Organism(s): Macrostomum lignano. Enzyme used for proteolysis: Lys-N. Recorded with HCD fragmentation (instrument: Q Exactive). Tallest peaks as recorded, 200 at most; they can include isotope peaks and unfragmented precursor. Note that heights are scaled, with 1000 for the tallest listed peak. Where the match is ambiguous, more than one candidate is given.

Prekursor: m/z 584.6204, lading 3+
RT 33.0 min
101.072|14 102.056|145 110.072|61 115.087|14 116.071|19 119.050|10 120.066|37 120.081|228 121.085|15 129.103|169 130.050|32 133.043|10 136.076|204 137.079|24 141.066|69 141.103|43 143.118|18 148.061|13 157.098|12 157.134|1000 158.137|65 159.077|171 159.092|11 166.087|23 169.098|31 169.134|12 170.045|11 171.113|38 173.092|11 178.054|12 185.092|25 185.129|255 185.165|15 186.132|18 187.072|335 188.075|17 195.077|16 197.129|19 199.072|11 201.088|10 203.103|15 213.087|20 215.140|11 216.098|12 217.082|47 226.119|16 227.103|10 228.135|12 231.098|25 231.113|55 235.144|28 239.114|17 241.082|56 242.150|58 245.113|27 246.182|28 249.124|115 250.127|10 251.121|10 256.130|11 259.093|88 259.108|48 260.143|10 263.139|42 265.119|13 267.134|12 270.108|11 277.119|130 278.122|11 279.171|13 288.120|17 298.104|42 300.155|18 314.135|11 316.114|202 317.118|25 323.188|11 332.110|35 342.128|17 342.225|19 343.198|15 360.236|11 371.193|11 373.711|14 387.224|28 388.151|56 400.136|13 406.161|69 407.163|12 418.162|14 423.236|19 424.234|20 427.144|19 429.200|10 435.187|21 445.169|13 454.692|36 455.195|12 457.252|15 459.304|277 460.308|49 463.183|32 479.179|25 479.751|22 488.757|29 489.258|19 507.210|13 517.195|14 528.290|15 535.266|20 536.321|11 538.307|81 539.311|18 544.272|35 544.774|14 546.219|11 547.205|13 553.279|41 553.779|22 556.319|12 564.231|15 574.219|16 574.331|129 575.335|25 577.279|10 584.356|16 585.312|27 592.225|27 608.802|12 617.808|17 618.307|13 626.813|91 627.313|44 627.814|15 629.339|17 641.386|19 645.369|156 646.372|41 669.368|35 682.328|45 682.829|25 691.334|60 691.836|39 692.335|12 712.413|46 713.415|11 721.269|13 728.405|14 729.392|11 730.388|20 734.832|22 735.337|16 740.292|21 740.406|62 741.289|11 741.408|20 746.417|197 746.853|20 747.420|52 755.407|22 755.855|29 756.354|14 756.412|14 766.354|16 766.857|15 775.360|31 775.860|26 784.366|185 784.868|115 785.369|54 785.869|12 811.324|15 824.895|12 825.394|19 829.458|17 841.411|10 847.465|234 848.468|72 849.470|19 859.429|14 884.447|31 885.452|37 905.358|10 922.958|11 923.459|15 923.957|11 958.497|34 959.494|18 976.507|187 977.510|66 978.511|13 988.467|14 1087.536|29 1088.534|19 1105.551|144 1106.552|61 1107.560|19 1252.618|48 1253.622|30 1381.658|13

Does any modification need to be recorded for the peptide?
Modifications to report: none.

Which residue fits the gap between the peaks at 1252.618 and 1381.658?
The spacing of 129.040 matches glutamate (E), whose residue mass is 129.043.

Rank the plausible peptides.
ALGEEFEETTADGRKV [0.99]

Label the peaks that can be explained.
157.134 = a2, 187.072 = GE internal, 459.304 = y4, 185.129 = b2, 847.465 = y8, 120.081 = immonium F, 316.114 = GEE internal, 746.417 = y7, 976.507 = y9, 784.366 = y14^2, 159.077 = GE-CO internal, 645.369 = y6, 102.056 = immonium E, 1105.551 = y10, 277.119 = EF internal, 574.331 = y5, 249.124 = EF-CO internal, 784.868 = y14^2 M+1, 626.813 = y11^2, 259.093 = EE internal, 848.468 = y8 M+1, 406.161 = EEF internal, 977.510 = y9 M+1, 158.137 = a2 M+1, 1106.552 = y10 M+1, 691.334 = y12^2, 242.150 = b3, 388.151 = EEF-H2O internal, 241.082 = EE-H2O internal, 785.369 = y14^2 M+2, 747.420 = y7 M+1, 460.308 = y4 M+1, 259.108 = EF-H2O internal, 1252.618 = y11, 682.328 = y12-H2O^2, 627.313 = y11^2 M+1, 298.104 = GEE-H2O internal, 553.279 = y10^2, 646.372 = y6 M+1, 691.836 = y12^2 M+1, 171.113 = LG internal, 544.272 = y10-H2O^2, 958.497 = y9-H2O, 463.183 = GEEF internal, 775.360 = y14-H2O^2, 1253.622 = y11 M+1, 488.757 = y9^2, 755.855 = y13^2, 1087.536 = y10-H2O, 246.182 = y2, 775.860 = y14-H2O^2 M+1, 231.098 = ET internal, 317.118 = GEE internal M+1, 185.092 = TT-H2O internal, 682.829 = y12-H2O^2 M+1, 575.335 = y5 M+1, 479.751 = y9-H2O^2, 553.779 = y10^2 M+1, 424.234 = y8^2, 213.087 = ET-H2O internal, 746.853 = y13-H2O^2, 849.470 = y8 M+2, 489.258 = y9^2 M+1, 1107.560 = y10 M+2, 342.225 = GRK internal, 1088.534 = y10-H2O M+1, 300.155 = LGE internal, 959.494 = y9-H2O M+1, 186.132 = b2 M+1, 143.118 = LG-CO internal, 617.808 = y11-H2O^2, 188.075 = GE internal M+1, 288.120 = TAD internal, 829.458 = y8-H2O, 457.252 = DGRK internal, 121.085 = immonium F M+1, 203.103 = TT internal, 627.814 = y11^2 M+2, 343.198 = a4, 544.774 = y10-H2O^2 M+1, 373.711 = y7^2, 756.354 = y13^2 M+1, 728.405 = y7-H2O, 978.511 = y9 M+2, 507.210 = FEET internal, 1381.658 = y12, 618.307 = y11-H2O^2 M+1, 407.163 = EEF internal M+1, 556.319 = y5-H2O, 785.869 = y14^2 M+3, 692.335 = y12^2 M+2, 173.092 = TA internal, 323.188 = y6^2, 270.108 = TAD-H2O internal, 278.122 = EF internal M+1, 371.193 = b4, 729.392 = y7-NH3, 429.200 = LGEE internal, 250.127 = EF-CO internal M+1

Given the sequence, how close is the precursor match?
Calc. m/z 584.6197, error +1.1 ppm.

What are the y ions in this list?
y2, y4, y5, y6, y7, y8, y9, y10, y11, y12, y13 and y14.

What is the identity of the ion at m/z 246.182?
m/z 246.182 is labelled y2, which refers to the last 2 residues (KV), charge 1+.